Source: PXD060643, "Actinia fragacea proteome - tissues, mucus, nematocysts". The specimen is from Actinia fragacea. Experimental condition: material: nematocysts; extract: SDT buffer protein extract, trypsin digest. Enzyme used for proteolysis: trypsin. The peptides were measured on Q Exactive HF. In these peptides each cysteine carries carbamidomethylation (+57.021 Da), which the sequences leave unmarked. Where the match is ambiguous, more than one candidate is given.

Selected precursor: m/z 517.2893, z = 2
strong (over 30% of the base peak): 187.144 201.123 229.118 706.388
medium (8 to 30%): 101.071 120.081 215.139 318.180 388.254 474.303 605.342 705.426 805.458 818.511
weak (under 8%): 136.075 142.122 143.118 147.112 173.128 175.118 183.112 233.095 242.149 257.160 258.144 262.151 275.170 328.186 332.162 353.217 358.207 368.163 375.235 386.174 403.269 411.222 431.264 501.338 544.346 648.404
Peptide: DLVTMVLSR
Estimated probability: 99%
Monoisotopic mass: 1032.5638 Da
Explained intensity: 46%
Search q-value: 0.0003
Order not shown by the fragments: D1-L2
Matched peaks:
ion	m/z
y1	175.118
y2	262.151
y3	375.235
y4	474.303
y5	605.342
y6	706.388
y7	805.458
b2	229.118
b3	328.186
y3-NH3	358.207
b4-H2O	411.222
a2	201.123
internal-TM	233.095
internal-VTM	332.162